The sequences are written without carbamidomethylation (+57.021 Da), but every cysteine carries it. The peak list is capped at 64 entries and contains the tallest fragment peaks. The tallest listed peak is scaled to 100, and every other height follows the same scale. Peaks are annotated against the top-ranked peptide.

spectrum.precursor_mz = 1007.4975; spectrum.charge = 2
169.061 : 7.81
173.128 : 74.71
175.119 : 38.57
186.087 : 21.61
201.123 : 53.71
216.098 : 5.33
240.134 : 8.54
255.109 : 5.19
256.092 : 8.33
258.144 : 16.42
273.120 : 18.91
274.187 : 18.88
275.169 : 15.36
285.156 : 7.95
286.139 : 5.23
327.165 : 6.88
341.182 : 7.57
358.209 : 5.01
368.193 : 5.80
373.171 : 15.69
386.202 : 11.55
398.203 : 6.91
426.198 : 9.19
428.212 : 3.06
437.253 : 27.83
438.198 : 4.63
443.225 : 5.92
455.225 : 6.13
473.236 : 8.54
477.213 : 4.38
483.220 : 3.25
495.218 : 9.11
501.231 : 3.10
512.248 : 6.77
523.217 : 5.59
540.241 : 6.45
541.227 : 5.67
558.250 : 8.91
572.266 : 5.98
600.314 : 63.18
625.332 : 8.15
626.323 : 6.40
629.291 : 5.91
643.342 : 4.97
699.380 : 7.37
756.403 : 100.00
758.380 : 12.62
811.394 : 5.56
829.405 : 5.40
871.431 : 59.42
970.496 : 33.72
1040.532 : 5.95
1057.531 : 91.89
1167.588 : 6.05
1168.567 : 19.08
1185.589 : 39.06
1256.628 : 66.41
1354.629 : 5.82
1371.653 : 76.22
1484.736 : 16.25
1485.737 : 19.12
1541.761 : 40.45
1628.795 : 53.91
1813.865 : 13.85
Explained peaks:
mz,ion
175.119,y1
274.187,y2
437.253,y3
600.314,y4
699.380,y5
756.403,y6
871.431,y7
970.496,y8
1057.531,y9
1185.589,y10
1256.628,y11
1371.653,y12
1484.736,y13
1541.761,y14
1628.795,y15
1813.865,y17
201.123,b2
258.144,b3
386.202,b4
473.236,b5
643.342,b7
829.405,b9
1167.588,y10-H2O
1168.567,y10-NH3
1354.629,y12-NH3
240.134,b3-H2O
368.193,b4-H2O
455.225,b5-H2O
512.248,b6-H2O
625.332,b7-H2O
811.394,b9-H2O
173.128,a2
358.209,a4
186.087,internal-GQ
216.098,internal-QS
255.109,internal-GQS-H2O
273.120,internal-GQS
285.156,internal-VGQ
286.139,internal-GLD
373.171,internal-SGLD
428.212,internal-LDAQ
483.220,internal-GVYY
1485.737,y13 isotope
Top hit: TVGQSGLDAQSVDGVYYVR 0.99
Modifications: none
Chemical formula: C87H136N24O31
Monoisotopic mass: 2012.9803 Da
Precursor mass error: +0.1 ppm
Share of listed intensity explained: 88%
Bond coverage: 17 of 18
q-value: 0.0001
Residues the ladder does not order: T1-V2

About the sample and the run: Sample conditions: organism: Helicobacter pylori. Enzymatic digestion was performed using trypsin.